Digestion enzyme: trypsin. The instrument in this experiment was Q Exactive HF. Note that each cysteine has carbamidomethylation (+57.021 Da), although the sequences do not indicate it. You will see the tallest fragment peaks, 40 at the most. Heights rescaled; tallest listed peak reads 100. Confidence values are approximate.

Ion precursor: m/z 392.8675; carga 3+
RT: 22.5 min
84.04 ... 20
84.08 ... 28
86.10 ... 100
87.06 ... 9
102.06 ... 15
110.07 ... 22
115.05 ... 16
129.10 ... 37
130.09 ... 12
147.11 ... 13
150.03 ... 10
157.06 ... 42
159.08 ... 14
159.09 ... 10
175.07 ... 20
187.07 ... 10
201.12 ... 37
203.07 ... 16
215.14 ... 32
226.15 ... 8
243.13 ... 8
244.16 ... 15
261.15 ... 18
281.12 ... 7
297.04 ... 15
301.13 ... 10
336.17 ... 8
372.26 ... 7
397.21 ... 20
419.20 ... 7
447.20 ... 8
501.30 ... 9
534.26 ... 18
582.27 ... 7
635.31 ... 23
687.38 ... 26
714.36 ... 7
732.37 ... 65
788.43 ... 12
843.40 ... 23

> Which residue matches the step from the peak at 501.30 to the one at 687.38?
The match is tryptophan (W): gap 186.08, residue mass 186.08.

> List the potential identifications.
TGETTWEKPK
Match probability: 0.99

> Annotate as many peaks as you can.
y1+ 147.11; y2+ 244.16; y3+ 372.26; y4+ 501.30; y5+ 687.38; y6+ 788.43; b2+ 159.08; y1-H2O+ 129.10; y1-NH3+ 130.09; y2-H2O+ 226.15; immonium E-H2O 84.04; immonium K-NH3 84.08; immonium E 102.06; immonium W 159.09
Probable co-eluting peptide: SDIEPTHYSK/3 at m/z 392.85, with b2+ 203.07; y3+ 397.21; y4+ 534.26; y5+ 635.31; y6+ 732.37